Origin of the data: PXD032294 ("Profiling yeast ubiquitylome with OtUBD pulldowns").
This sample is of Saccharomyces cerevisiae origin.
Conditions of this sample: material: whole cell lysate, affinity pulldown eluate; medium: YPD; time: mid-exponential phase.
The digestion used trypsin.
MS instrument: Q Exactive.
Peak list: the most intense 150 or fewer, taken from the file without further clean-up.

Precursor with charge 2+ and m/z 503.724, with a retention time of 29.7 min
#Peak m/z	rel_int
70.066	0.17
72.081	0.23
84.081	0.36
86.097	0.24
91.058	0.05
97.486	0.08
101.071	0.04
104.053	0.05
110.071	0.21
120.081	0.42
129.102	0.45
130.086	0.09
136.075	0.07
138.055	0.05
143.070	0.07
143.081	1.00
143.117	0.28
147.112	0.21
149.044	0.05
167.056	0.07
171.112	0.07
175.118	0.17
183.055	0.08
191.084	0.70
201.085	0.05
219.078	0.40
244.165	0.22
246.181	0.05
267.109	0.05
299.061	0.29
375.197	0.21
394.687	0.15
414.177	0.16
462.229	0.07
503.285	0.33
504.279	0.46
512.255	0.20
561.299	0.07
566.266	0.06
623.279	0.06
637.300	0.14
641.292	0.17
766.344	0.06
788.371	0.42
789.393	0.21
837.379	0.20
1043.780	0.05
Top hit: SMFEHNNK
Confidence in the match: 0.99
Modifications: none | Molecular formula: C42H63N13O14S | Cleavages seen: 5 of 7 | Precursor neutral mass: 1005.433 Da
Ion assignments: imm(K-NH3) = 84.081, imm(M) = 104.053, imm(H) = 110.071, imm(F) = 120.081, y1-H2O = 129.102, y1-NH3 = 130.086, y1 = 147.112, a2 = 191.084, b2 = 219.078, y3 = 375.197, y6++ = 394.687, int. FEH = 414.177, y4 = 512.255, y5-H2O = 623.279, y5 = 641.292, y6 = 788.371
Probable co-eluting peptide: AVAEAYNNR, charge 2, m/z 504.25; its peaks: b2 = 171.112, y1 = 175.118, y4 = 566.266, y5 = 637.300, y6 = 766.344, y7 = 837.379